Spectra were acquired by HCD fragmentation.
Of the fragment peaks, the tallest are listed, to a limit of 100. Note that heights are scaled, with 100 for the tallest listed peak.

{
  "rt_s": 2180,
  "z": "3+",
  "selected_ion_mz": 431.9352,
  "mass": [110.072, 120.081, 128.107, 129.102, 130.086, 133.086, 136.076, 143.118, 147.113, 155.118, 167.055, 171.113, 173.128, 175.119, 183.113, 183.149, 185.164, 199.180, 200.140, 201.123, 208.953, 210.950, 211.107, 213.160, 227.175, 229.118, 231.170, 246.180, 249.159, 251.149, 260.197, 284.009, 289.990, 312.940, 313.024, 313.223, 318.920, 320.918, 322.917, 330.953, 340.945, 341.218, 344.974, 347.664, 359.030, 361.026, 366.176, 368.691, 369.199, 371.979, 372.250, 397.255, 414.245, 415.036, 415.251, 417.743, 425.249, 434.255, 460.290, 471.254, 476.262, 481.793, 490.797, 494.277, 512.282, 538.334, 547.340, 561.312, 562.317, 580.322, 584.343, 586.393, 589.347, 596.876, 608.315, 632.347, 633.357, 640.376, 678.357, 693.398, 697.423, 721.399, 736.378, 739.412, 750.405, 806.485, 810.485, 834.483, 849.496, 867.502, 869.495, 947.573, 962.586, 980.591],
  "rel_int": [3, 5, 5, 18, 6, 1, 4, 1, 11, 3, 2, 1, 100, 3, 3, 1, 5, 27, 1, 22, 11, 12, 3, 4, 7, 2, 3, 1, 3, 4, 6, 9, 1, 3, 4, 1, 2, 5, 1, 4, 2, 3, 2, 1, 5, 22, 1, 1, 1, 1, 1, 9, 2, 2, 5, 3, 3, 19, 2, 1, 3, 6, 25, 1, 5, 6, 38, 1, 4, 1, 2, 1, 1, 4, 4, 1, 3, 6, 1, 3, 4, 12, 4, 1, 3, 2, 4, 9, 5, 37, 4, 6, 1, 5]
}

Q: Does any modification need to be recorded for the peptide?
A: Negative.

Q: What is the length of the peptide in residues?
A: A total of 12 residues.

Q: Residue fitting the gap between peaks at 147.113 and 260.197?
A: The peaks are 113.084 apart, matching leucine or isoleucine (L/I) with residue mass 113.084.

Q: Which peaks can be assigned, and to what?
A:
| m/z | ion |
|---|---|
| 147.113 | y1 +K |
| 260.197 | y2 +L |
| 397.255 | y3 +H |
| 512.282 | y4 +D |
| 640.376 | y5 +K |
| 810.485 | y7 +GL |
| 867.502 | y8 +G |
| 434.255 | y8^2 |
| 980.591 | y9 +L |
| 490.797 | y9^2 |
| 547.340 | y10^2 +L |
| 596.876 | y11^2 +V |
| 201.123 | b2 +TV |
| 129.102 | y1-H2O |
| 130.086 | y1-NH3 |
| 849.496 | y8-H2O |
| 425.249 | y8-H2O^2 |
| 481.793 | y9-H2O^2 |
| 538.334 | y10-H2O^2 |
| 183.113 | b2-H2O |
| 173.128 | a2 |
| 143.118 | int. LG-CO |
| 171.113 | int. LG |
| 185.164 | int. VL-CO |
| 199.180 | int. LL-CO |
| 213.160 | int. VL |
| 227.175 | int. LL |
| 251.149 | int. HL |
| 341.218 | int. LLGG |
| 366.176 | int. DHL |
| 110.072 | imm(H) |

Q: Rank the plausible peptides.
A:
  TVLLGGLKDHLK (confidence 99%)

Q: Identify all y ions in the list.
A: y1, y2, y3, y4, y5, y7, y8, y9, y10 and y11.

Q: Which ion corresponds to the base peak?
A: mz=173.128; ion=a2; description=the first 2 residues (TV), charge 1+, minus CO